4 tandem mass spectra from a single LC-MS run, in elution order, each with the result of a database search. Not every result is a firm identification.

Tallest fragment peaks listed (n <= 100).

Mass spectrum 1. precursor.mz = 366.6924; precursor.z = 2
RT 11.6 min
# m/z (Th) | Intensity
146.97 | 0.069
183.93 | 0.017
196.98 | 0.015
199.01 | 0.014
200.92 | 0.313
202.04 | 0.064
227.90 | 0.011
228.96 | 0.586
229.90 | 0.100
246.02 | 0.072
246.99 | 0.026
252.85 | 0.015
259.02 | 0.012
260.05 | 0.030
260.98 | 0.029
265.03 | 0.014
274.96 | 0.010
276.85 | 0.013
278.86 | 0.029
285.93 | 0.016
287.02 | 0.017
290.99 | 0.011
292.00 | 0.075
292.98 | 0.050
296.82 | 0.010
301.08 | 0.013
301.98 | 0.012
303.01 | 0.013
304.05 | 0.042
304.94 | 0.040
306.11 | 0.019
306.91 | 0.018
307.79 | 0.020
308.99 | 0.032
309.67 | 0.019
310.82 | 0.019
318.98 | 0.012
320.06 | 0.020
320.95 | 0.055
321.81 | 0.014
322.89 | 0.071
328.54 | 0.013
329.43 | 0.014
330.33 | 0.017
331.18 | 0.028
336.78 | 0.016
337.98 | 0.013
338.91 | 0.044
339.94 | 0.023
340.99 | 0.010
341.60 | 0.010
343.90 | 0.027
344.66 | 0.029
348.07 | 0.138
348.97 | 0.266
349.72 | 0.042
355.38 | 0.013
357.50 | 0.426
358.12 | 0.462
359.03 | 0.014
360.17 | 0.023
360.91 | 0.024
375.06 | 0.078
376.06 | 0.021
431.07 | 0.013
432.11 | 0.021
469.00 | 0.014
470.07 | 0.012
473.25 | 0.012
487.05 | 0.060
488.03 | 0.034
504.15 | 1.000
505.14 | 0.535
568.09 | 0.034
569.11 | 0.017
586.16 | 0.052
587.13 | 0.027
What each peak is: none
Putative peptide: no confident match

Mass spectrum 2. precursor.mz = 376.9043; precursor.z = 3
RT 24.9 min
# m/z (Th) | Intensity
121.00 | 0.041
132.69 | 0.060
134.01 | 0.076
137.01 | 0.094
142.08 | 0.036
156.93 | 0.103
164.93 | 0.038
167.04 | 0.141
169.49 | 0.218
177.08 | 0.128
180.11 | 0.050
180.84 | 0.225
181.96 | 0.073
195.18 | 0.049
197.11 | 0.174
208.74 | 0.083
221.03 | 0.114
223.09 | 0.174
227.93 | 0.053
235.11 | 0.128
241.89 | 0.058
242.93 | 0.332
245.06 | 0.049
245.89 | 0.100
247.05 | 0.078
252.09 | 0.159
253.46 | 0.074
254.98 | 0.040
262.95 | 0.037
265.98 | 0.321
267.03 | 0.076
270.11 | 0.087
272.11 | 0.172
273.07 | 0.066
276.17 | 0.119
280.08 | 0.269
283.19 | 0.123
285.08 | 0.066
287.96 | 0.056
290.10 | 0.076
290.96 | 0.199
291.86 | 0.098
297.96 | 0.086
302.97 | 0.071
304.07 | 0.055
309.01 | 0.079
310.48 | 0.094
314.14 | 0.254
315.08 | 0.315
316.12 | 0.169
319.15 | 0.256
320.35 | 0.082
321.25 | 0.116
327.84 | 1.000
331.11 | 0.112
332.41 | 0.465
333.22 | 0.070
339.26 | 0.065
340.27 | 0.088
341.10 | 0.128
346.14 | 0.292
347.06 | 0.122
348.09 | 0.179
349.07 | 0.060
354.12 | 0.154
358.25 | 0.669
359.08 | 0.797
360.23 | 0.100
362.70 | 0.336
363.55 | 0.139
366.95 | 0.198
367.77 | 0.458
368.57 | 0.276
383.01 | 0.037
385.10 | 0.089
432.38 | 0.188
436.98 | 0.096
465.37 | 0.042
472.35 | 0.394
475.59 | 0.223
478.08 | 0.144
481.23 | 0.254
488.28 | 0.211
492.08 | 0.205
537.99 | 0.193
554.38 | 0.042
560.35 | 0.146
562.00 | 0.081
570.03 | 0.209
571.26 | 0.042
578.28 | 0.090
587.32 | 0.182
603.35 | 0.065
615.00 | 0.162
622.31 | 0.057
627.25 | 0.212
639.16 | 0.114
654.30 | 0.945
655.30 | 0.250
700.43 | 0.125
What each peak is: none
Putative peptide: no peptide assigned

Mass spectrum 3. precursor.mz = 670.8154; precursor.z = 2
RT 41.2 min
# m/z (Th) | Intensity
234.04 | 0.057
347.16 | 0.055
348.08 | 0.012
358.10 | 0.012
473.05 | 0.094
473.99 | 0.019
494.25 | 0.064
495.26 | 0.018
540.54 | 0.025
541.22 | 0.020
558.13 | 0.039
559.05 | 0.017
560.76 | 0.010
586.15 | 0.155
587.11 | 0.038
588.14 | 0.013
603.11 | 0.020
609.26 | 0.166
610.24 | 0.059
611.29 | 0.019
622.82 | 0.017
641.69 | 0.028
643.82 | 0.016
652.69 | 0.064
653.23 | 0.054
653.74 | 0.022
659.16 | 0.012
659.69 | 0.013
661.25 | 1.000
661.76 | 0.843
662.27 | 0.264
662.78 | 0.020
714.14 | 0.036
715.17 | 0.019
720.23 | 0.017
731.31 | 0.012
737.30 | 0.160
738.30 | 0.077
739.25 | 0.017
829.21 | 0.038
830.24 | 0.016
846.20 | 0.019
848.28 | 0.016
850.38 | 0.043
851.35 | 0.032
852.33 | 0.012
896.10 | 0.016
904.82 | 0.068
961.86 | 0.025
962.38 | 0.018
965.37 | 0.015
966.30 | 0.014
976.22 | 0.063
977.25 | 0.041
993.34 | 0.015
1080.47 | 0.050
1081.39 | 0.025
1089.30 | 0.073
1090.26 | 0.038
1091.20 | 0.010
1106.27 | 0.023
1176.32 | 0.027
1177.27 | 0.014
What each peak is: y2 +SK (234.04); y6 (737.30); y7 +L (850.38); y9 +DD (1080.47); b9 (1106.27); b4-NH3 (473.05); b5-NH3 (586.15); b9-NH3 (1089.30); b10-NH3 (1176.32); a3 (347.16); precursor-H2O^2 (661.25); b4-NH3 iso1 (473.99); b5-NH3 iso1 (587.11); y6 iso1 (738.30); y9 iso1 (1081.39); b9-NH3 iso1 (1090.26); b10-NH3 iso1 (1177.27)
Putative peptide: MQDDLLM[+15.9949]DKSK isolated at M+1 - good

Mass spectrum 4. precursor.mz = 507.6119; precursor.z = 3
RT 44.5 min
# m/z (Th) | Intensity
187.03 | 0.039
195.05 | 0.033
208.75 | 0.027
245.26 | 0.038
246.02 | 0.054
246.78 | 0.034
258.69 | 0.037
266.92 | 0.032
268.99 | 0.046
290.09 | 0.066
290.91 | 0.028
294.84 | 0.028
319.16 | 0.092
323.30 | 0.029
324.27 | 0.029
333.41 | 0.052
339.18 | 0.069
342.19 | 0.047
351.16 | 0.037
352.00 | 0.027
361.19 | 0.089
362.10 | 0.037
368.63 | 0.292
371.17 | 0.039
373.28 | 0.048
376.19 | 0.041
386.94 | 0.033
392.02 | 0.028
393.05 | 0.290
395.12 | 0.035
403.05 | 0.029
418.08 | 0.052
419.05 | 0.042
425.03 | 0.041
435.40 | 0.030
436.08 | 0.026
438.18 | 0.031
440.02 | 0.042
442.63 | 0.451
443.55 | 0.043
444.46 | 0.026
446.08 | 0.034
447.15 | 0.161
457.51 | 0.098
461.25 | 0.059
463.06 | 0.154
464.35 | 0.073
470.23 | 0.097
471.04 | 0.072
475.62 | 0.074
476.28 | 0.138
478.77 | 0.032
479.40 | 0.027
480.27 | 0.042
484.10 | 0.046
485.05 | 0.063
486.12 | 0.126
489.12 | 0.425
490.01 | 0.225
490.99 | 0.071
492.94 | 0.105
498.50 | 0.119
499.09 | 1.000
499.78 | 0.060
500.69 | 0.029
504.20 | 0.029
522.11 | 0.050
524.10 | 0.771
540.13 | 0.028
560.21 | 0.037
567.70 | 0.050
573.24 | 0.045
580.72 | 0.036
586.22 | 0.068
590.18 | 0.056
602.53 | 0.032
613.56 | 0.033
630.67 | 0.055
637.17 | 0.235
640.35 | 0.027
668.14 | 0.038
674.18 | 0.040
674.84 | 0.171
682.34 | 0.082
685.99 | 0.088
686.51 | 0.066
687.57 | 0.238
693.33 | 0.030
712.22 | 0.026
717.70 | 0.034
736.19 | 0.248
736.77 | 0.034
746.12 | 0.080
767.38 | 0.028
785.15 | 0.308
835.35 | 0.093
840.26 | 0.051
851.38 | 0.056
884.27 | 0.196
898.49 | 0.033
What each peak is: y2 +VK (246.02); y4 +YD (524.10); y5 +L (637.17); y5^2 (319.16); y6 +V (736.19); y6^2 (368.63); y7 +V (835.35); y12^2 (674.84); b4 (386.94); b8 (785.15); b8^2 (393.05); b9 +V (884.27); b9^2 (442.63); b10^2 +L (499.09); b13^2 +YDV (687.57)
Putative peptide: TAVDGELVVLYDVK - firm

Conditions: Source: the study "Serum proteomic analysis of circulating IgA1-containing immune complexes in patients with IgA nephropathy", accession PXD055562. Organism(s): Homo sapiens. Protease used: trypsin. The experiment used LTQ Orbitrap Velos as its mass spectrometer. Fragment m/z values are accurate only to about 0.5.